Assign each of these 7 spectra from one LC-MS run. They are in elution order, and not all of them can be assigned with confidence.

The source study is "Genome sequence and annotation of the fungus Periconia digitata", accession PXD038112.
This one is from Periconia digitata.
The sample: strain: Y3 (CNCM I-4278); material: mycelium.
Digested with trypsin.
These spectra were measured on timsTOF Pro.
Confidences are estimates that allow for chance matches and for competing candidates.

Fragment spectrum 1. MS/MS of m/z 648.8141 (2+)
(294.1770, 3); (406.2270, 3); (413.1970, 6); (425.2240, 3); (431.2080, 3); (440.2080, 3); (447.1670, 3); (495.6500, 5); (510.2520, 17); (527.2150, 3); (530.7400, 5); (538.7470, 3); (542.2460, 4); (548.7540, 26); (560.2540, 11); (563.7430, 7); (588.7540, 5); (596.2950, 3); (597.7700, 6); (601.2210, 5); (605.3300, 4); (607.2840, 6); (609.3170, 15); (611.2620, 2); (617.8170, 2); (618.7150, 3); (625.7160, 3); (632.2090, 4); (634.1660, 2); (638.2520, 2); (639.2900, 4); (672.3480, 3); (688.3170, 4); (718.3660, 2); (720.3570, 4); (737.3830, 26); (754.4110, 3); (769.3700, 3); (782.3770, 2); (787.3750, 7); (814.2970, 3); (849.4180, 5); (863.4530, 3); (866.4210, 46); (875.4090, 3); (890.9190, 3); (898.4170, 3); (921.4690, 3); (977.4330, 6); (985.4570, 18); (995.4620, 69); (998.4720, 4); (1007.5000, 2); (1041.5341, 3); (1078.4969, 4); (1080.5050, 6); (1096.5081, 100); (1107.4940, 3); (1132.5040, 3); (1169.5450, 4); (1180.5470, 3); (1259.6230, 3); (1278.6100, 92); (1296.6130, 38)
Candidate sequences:
#1 SLTEEQVSEFK: 0.99
Fragment matches:
(294.1770, 3) [y2]; (406.2270, 3) [?]; (413.1970, 6) [b4-H2O]; (425.2240, 3) [?]; (431.2080, 3) [b4]; (440.2080, 3) [?]; (447.1670, 3) [?]; (495.6500, 5) [?]; (510.2520, 17) [y4]; (527.2150, 3) [?]; (530.7400, 5) [?]; (538.7470, 3) [?]; (542.2460, 4) [b5-H2O]; (548.7540, 26) [y9 2+]; (560.2540, 11) [b5]; (563.7430, 7) [?]; (588.7540, 5) [?]; (596.2950, 3) [y10-H2O 2+]; (597.7700, 6) [?]; (601.2210, 5) [?]; (605.3300, 4) [?]; (607.2840, 6) [?]; (609.3170, 15) [y5]; (611.2620, 2) [?]; (617.8170, 2) [?]; (618.7150, 3) [?]; (625.7160, 3) [?]; (632.2090, 4) [?]; (634.1660, 2) [?]; (638.2520, 2) [?]; (639.2900, 4) [?]; (672.3480, 3) [?]; (688.3170, 4) [b6]; (718.3660, 2) [?]; (720.3570, 4) [y6-NH3]; (737.3830, 26) [y6]; (754.4110, 3) [?]; (769.3700, 3) [b7-H2O]; (782.3770, 2) [?]; (787.3750, 7) [b7]; (814.2970, 3) [?]; (849.4180, 5) [?]; (863.4530, 3) [?]; (866.4210, 46) [y7]; (875.4090, 3) [?]; (890.9190, 3) [?]; (898.4170, 3) [?]; (921.4690, 3) [?]; (977.4330, 6) [y8-H2O]; (985.4570, 18) [b9-H2O]; (995.4620, 69) [y8]; (998.4720, 4) [?]; (1007.5000, 2) [?]; (1041.5341, 3) [?]; (1078.4969, 4) [y9-H2O]; (1080.5050, 6) [?]; (1096.5081, 100) [y9]; (1107.4940, 3) [?]; (1132.5040, 3) [b10-H2O]; (1169.5450, 4) [?]; (1180.5470, 3) [?]; (1259.6230, 3) [?]; (1278.6100, 92) [?]; (1296.6130, 38) [?]

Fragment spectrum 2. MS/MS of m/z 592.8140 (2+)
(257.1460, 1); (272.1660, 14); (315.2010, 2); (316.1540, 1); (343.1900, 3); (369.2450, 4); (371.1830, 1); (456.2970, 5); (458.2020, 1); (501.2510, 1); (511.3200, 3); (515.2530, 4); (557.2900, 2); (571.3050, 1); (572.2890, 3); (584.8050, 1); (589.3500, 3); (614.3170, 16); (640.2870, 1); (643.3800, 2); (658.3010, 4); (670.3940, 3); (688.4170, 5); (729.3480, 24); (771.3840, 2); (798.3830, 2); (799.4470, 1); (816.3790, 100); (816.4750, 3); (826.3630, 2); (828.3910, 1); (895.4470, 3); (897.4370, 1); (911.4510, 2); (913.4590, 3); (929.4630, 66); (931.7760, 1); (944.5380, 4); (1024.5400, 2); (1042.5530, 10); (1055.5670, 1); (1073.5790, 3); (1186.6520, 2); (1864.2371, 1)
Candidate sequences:
#1 AAILSDVQDPR: 0.99
Fragment matches:
(257.1460, 1) [?]; (272.1660, 14) [y2]; (315.2010, 2) [?]; (316.1540, 1) [?]; (343.1900, 3) [?]; (369.2450, 4) [b4]; (371.1830, 1) [?]; (456.2970, 5) [?]; (458.2020, 1) [?]; (501.2510, 1) [?]; (511.3200, 3) [?]; (515.2530, 4) [y4]; (557.2900, 2) [y10 2+]; (571.3050, 1) [b6]; (572.2890, 3) [?]; (584.8050, 1) [?]; (589.3500, 3) [?]; (614.3170, 16) [y5]; (640.2870, 1) [?]; (643.3800, 2) [?]; (658.3010, 4) [?]; (670.3940, 3) [?]; (688.4170, 5) [?]; (729.3480, 24) [y6]; (771.3840, 2) [?]; (798.3830, 2) [?]; (799.4470, 1) [?]; (816.3790, 100) [y7]; (816.4750, 3) [?]; (826.3630, 2) [?]; (828.3910, 1) [?]; (895.4470, 3) [b9-H2O]; (897.4370, 1) [?]; (911.4510, 2) [y8-H2O]; (913.4590, 3) [b9]; (929.4630, 66) [y8]; (931.7760, 1) [?]; (944.5380, 4) [?]; (1024.5400, 2) [y9-H2O]; (1042.5530, 10) [y9]; (1055.5670, 1) [?]; (1073.5790, 3) [?]; (1186.6520, 2) [?]; (1864.2371, 1) [?]

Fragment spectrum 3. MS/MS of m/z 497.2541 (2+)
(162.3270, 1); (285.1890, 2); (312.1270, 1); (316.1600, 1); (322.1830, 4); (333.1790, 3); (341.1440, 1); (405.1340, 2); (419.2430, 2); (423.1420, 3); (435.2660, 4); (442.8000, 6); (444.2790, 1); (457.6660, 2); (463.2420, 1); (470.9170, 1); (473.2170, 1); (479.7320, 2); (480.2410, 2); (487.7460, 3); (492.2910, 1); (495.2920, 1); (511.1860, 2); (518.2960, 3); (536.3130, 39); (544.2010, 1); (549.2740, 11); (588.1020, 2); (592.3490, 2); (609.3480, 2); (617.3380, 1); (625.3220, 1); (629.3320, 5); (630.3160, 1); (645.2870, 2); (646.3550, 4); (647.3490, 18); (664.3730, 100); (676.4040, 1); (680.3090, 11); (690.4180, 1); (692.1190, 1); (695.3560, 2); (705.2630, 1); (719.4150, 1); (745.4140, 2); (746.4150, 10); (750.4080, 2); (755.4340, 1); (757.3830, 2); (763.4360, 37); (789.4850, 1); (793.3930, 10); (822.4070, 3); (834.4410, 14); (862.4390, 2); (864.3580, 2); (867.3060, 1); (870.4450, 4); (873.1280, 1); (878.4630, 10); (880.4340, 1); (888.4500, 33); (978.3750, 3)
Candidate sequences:
#1 NDVQTIFR selected as M+1: 0.70
#2 N(deam)DVQTIFR: 0.30
Fragment matches, taking the likeliest candidate:
(162.3270, 1) [?]; (285.1890, 2) [?]; (312.1270, 1) [?]; (316.1600, 1) [?]; (322.1830, 4) [y2]; (333.1790, 3) [?]; (341.1440, 1) [?]; (405.1340, 2) [?]; (419.2430, 2) [?]; (423.1420, 3) [?]; (435.2660, 4) [y3]; (442.8000, 6) [?]; (444.2790, 1) [?]; (457.6660, 2) [?]; (463.2420, 1) [?]; (470.9170, 1) [?]; (473.2170, 1) [?]; (479.7320, 2) [?]; (480.2410, 2) [?]; (487.7460, 3) [precursor-H2O 2+]; (492.2910, 1) [?]; (495.2920, 1) [?]; (511.1860, 2) [?]; (518.2960, 3) [?]; (536.3130, 39) [y4]; (544.2010, 1) [?]; (549.2740, 11) [?]; (588.1020, 2) [?]; (592.3490, 2) [?]; (609.3480, 2) [?]; (617.3380, 1) [?]; (625.3220, 1) [?]; (629.3320, 5) [?]; (630.3160, 1) [?]; (645.2870, 2) [?]; (646.3550, 4) [y5-H2O]; (647.3490, 18) [y5-NH3]; (664.3730, 100) [y5]; (676.4040, 1) [?]; (680.3090, 11) [?]; (690.4180, 1) [?]; (692.1190, 1) [?]; (695.3560, 2) [?]; (705.2630, 1) [?]; (719.4150, 1) [?]; (745.4140, 2) [?]; (746.4150, 10) [y6-NH3]; (750.4080, 2) [?]; (755.4340, 1) [?]; (757.3830, 2) [?]; (763.4360, 37) [y6]; (789.4850, 1) [?]; (793.3930, 10) [?]; (822.4070, 3) [?]; (834.4410, 14) [?]; (862.4390, 2) [?]; (864.3580, 2) [?]; (867.3060, 1) [?]; (870.4450, 4) [?]; (873.1280, 1) [?]; (878.4630, 10) [y7]; (880.4340, 1) [?]; (888.4500, 33) [?]; (978.3750, 3) [?]

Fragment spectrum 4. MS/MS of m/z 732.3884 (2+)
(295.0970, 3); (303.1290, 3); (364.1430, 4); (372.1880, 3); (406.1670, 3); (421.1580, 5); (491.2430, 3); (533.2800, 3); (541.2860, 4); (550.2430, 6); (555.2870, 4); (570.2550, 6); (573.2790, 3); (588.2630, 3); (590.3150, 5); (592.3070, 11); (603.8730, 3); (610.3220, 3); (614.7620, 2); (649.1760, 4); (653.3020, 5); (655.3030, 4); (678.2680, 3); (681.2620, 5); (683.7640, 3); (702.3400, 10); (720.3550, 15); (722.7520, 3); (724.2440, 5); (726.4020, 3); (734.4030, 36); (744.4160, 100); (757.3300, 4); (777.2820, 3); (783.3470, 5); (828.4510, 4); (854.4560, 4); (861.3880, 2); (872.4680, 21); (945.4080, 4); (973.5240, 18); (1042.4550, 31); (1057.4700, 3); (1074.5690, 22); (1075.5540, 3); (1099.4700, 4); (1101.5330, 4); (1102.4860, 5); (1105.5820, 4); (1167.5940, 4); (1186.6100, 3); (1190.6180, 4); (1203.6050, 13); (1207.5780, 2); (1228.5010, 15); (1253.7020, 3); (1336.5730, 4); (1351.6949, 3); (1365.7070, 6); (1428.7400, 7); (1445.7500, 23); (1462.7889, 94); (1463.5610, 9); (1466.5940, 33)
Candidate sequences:
#1 LFETTQPSTLAAGK: 0.90
Fragment matches:
(295.0970, 3) [?]; (303.1290, 3) [?]; (364.1430, 4) [?]; (372.1880, 3) [b3-H2O]; (406.1670, 3) [?]; (421.1580, 5) [?]; (491.2430, 3) [b4]; (533.2800, 3) [?]; (541.2860, 4) [?]; (550.2430, 6) [?]; (555.2870, 4) [?]; (570.2550, 6) [?]; (573.2790, 3) [?]; (588.2630, 3) [?]; (590.3150, 5) [?]; (592.3070, 11) [?]; (603.8730, 3) [?]; (610.3220, 3) [?]; (614.7620, 2) [?]; (649.1760, 4) [?]; (653.3020, 5) [?]; (655.3030, 4) [?]; (678.2680, 3) [?]; (681.2620, 5) [?]; (683.7640, 3) [?]; (702.3400, 10) [b6-H2O]; (720.3550, 15) [b6]; (722.7520, 3) [?]; (724.2440, 5) [?]; (726.4020, 3) [y8-H2O]; (734.4030, 36) [?]; (744.4160, 100) [y8]; (757.3300, 4) [?]; (777.2820, 3) [?]; (783.3470, 5) [?]; (828.4510, 4) [?]; (854.4560, 4) [y9-H2O]; (861.3880, 2) [?]; (872.4680, 21) [y9]; (945.4080, 4) [?]; (973.5240, 18) [y10]; (1042.4550, 31) [?]; (1057.4700, 3) [?]; (1074.5690, 22) [y11]; (1075.5540, 3) [?]; (1099.4700, 4) [?]; (1101.5330, 4) [b10-NH3]; (1102.4860, 5) [?]; (1105.5820, 4) [?]; (1167.5940, 4) [?]; (1186.6100, 3) [?]; (1190.6180, 4) [?]; (1203.6050, 13) [y12]; (1207.5780, 2) [?]; (1228.5010, 15) [?]; (1253.7020, 3) [?]; (1336.5730, 4) [?]; (1351.6949, 3) [?]; (1365.7070, 6) [?]; (1428.7400, 7) [?]; (1445.7500, 23) [?]; (1462.7889, 94) [?]; (1463.5610, 9) [?]; (1466.5940, 33) [?]

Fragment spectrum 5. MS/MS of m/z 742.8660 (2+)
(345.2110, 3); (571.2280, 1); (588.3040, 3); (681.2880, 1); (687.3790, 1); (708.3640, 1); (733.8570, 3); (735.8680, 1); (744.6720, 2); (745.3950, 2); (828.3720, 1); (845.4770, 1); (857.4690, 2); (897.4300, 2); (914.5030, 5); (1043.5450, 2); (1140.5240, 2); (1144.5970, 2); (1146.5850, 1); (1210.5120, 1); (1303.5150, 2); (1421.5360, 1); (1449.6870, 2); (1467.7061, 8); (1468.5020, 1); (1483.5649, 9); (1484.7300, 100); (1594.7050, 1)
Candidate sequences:
#1 PNETEGLGVGWPTK: 0.90
Fragment matches:
(345.2110, 3) [y3]; (571.2280, 1) [b5]; (588.3040, 3) [y5]; (681.2880, 1) [?]; (687.3790, 1) [y6]; (708.3640, 1) [?]; (733.8570, 3) [precursor-H2O 2+]; (735.8680, 1) [?]; (744.6720, 2) [?]; (745.3950, 2) [?]; (828.3720, 1) [?]; (845.4770, 1) [?]; (857.4690, 2) [?]; (897.4300, 2) [b9]; (914.5030, 5) [y9]; (1043.5450, 2) [y10]; (1140.5240, 2) [b11]; (1144.5970, 2) [y11]; (1146.5850, 1) [?]; (1210.5120, 1) [?]; (1303.5150, 2) [?]; (1421.5360, 1) [?]; (1449.6870, 2) [?]; (1467.7061, 8) [?]; (1468.5020, 1) [?]; (1483.5649, 9) [?]; (1484.7300, 100) [precursor]; (1594.7050, 1) [?]

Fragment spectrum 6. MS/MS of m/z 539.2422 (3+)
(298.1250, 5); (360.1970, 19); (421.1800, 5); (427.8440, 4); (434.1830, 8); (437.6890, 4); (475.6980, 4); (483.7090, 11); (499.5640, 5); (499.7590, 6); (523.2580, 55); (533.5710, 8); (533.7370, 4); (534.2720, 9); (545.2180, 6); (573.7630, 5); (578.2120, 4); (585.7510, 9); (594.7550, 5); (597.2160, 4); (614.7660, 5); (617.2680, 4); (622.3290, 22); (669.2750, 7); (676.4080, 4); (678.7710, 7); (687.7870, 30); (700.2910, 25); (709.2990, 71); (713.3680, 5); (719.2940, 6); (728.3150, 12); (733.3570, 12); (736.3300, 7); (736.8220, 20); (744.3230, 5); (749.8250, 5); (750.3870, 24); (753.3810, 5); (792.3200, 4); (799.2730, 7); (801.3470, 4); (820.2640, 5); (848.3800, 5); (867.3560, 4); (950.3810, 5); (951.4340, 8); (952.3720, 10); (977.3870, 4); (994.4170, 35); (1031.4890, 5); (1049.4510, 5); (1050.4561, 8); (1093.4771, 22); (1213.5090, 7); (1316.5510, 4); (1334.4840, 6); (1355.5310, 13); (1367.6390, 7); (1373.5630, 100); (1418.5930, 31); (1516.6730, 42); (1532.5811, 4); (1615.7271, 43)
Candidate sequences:
#1 VVGEVTLDQVYGGAR and an iron(III) ion in place of three protons (+52.911 Da), position not fixed by the fragments: 0.40
#2 something else: 0.60
Fragment matches:
(298.1250, 5) [?]; (360.1970, 19) [y4]; (421.1800, 5) [?]; (427.8440, 4) [?]; (434.1830, 8) [?]; (437.6890, 4) [?]; (475.6980, 4) [?]; (483.7090, 11) [?]; (499.5640, 5) [?]; (499.7590, 6) [?]; (523.2580, 55) [y5]; (533.5710, 8) [precursor-NH3 3+]; (533.7370, 4) [?]; (534.2720, 9) [?]; (545.2180, 6) [?]; (573.7630, 5) [?]; (578.2120, 4) [?]; (585.7510, 9) [?]; (594.7550, 5) [?]; (597.2160, 4) [?]; (614.7660, 5) [?]; (617.2680, 4) [?]; (622.3290, 22) [y6]; (669.2750, 7) [?]; (676.4080, 4) [?]; (678.7710, 7) [?]; (687.7870, 30) [?]; (700.2910, 25) [y13-H2O 2+]; (709.2990, 71) [y13 2+]; (713.3680, 5) [?]; (719.2940, 6) [?]; (728.3150, 12) [?]; (733.3570, 12) [y7-NH3]; (736.3300, 7) [?]; (736.8220, 20) [?]; (744.3230, 5) [?]; (749.8250, 5) [y14-H2O 2+]; (750.3870, 24) [y7]; (753.3810, 5) [?]; (792.3200, 4) [?]; (799.2730, 7) [?]; (801.3470, 4) [?]; (820.2640, 5) [?]; (848.3800, 5) [y8-NH3]; (867.3560, 4) [?]; (950.3810, 5) [?]; (951.4340, 8) [?]; (952.3720, 10) [?]; (977.3870, 4) [b9-NH3]; (994.4170, 35) [b9]; (1031.4890, 5) [?]; (1049.4510, 5) [?]; (1050.4561, 8) [?]; (1093.4771, 22) [b10]; (1213.5090, 7) [?]; (1316.5510, 4) [?]; (1334.4840, 6) [?]; (1355.5310, 13) [?]; (1367.6390, 7) [?]; (1373.5630, 100) [?]; (1418.5930, 31) [?]; (1516.6730, 42) [y14]; (1532.5811, 4) [?]; (1615.7271, 43) [precursor]

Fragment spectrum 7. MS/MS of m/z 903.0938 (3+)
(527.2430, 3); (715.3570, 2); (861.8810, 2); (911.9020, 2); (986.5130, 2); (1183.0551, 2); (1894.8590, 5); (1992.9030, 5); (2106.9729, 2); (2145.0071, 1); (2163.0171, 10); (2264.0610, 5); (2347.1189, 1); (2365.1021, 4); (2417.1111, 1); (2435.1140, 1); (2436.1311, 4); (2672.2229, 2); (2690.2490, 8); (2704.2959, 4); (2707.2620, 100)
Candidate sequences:
#1 AAEATTGLVAPATASQEVPEVVAESQK + an iron(III) ion in place of three protons (+52.911 Da) (site open): 0.40
#2 something else: 0.60
Fragment matches:
(527.2430, 3) [b6-H2O]; (715.3570, 2) [b8]; (861.8810, 2) [?]; (911.9020, 2) [y17 2+]; (986.5130, 2) [y9]; (1183.0551, 2) [y23 2+]; (1894.8590, 5) [?]; (1992.9030, 5) [y19]; (2106.9729, 2) [?]; (2145.0071, 1) [y21-H2O]; (2163.0171, 10) [y21]; (2264.0610, 5) [y22]; (2347.1189, 1) [?]; (2365.1021, 4) [y23]; (2417.1111, 1) [?]; (2435.1140, 1) [?]; (2436.1311, 4) [y24]; (2672.2229, 2) [?]; (2690.2490, 8) [?]; (2704.2959, 4) [?]; (2707.2620, 100) [precursor]